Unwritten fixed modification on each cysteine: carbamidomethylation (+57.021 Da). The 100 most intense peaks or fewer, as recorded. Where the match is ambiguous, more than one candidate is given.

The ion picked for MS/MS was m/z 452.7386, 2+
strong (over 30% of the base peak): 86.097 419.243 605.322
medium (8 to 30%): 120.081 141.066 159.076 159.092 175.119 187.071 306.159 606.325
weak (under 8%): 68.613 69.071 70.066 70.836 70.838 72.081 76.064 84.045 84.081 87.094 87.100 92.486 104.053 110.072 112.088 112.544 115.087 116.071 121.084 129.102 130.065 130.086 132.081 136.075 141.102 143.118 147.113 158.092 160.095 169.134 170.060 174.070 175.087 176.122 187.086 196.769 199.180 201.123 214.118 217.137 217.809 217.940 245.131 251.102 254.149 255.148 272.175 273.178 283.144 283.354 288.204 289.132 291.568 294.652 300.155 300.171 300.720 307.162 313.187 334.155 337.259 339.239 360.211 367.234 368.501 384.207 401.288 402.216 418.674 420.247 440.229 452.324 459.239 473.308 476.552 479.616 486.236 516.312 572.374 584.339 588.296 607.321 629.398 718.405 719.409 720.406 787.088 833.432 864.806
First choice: ADIWLMR (favoured, 65%) or ADLWLMR (outside chance, 30%)
What each peak is (top candidate):
  86.097 immonium L/I
  87.100 immonium L/I isotope
  104.053 immonium M
  112.088 immonium R-NH3
  158.092 y1-NH3
  159.076 a2
  159.092 immonium W
  160.095 immonium W isotope
  175.119 y1
  176.122 y1 isotope
  187.071 b2
  217.137 internal LM-CO
  245.131 internal LM
  272.175 internal IW-CO
  273.178 internal IW-CO isotope
  289.132 y2-NH3
  294.652 y4-NH3^2+
  300.155 b3
  300.171 internal IW
  306.159 y2
  307.162 y2 isotope
  402.216 y3-NH3
  419.243 y3
  420.247 y3 isotope
  486.236 b4
  588.296 y4-NH3
  605.322 y4
  606.325 y4 isotope
  718.405 y5
  719.409 y5 isotope
  833.432 y6

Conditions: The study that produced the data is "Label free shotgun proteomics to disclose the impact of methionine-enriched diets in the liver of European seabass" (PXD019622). The sample comes from Dicentrarchus labrax. Sample conditions: material: liver; time: 85 days of feeding. Digestion protease: trypsin. Analysis was carried out on Q Exactive.